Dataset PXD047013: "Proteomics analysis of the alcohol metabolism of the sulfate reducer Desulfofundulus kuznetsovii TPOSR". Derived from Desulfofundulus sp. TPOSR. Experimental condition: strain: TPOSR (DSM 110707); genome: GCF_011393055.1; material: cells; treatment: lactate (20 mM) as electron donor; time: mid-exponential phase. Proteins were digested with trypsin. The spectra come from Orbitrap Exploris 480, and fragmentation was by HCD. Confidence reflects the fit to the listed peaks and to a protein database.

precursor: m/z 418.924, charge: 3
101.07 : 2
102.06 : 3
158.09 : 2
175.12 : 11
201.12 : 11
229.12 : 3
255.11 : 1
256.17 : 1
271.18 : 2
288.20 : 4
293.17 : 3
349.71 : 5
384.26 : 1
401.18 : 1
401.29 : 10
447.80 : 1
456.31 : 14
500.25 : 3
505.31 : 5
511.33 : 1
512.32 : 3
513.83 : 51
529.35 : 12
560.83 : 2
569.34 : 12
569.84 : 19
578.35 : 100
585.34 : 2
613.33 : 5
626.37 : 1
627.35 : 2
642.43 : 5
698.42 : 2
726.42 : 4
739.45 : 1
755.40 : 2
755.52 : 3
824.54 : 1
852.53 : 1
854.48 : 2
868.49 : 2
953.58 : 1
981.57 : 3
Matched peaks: no ion series assigned
Likeliest peptide: unassigned
Precursor neutral mass: 1253.750 Da